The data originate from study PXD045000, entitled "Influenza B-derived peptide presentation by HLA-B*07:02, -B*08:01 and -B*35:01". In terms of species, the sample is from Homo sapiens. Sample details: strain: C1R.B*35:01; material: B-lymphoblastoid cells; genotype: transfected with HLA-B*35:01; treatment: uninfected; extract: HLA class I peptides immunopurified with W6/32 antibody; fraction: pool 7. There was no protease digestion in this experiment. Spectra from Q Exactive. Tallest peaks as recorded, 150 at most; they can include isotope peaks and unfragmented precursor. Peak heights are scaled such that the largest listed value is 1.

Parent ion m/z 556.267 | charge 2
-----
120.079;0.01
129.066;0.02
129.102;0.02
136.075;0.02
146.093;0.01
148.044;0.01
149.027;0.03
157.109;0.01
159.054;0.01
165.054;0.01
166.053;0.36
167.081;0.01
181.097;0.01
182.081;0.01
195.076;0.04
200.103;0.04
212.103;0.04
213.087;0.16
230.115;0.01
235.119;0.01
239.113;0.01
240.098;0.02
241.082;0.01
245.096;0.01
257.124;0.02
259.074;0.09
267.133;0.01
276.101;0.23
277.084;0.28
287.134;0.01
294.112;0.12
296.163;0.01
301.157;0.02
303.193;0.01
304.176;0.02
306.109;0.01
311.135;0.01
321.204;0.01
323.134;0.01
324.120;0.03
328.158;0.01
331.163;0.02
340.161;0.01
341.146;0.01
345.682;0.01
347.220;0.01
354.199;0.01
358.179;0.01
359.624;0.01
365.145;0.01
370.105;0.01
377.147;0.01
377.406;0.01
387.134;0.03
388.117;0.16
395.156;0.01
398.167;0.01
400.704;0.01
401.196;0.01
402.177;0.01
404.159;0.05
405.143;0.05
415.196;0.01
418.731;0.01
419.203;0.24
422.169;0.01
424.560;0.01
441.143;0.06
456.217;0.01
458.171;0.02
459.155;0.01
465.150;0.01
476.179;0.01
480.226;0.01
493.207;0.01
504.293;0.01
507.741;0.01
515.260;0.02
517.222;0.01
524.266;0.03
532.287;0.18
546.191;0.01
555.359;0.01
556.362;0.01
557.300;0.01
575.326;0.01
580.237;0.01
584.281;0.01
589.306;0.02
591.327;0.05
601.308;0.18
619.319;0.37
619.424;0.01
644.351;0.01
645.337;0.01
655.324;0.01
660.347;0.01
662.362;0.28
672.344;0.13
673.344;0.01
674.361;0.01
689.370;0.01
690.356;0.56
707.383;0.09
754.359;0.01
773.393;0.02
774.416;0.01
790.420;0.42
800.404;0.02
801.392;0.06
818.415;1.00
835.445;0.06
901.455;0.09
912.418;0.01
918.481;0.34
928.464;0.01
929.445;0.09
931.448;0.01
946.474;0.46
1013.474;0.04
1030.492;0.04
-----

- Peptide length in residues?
  Its length is 9 residues.

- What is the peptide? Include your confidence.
  RFDLSAQQM[Oxidation] [0.99]

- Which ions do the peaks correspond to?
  {"818.415": "b7", "690.356": "b6", "946.474": "b8", "790.420": "a7", "619.319": "b5", "166.053": "y1", "918.481": "a8", "662.362": "a6", "277.084": "y2-NH3", "419.203": "b3", "276.101": "y2-H2O", "532.287": "b4", "601.308": "b5-H2O", "672.344": "b6-H2O", "294.112": "y2", "929.445": "b8-NH3", "801.392": "b7-NH3", "405.143": "y3-NH3", "591.327": "a5", "404.159": "y3-H2O", "200.103": "int. AQ", "524.266": "parent-CH4SO^2+", "257.124": "int. QQ", "800.404": "b7-H2O", "304.176": "b2", "301.157": "b5-H2O^2+", "515.260": "b4-NH3", "120.079": "immonium F", "928.464": "b8-H2O", "504.293": "a4", "402.177": "b3-NH3", "580.237": "y5", "345.682": "b6^2+", "493.207": "y4", "422.169": "y3", "287.134": "int. SAQ", "401.196": "b3-H2O", "400.704": "b7-H2O^2+", "476.179": "y4-NH3", "230.115": "y2-CH4SO", "415.196": "int. SAQQ", "148.044": "y1-H2O", "673.344": "b6-H2O iso1"}

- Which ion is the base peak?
  The signal at m/z 818.415 is annotated b7: the first 7 residues (RFDLSAQ), charge 1+.

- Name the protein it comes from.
  BBSome complex member BBS5 (BBS5, Q8N3I7), residues 14 to 22.

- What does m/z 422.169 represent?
  The identity of the m/z 422.169 peak is y3: the last 3 residues (QQM), charge 1+.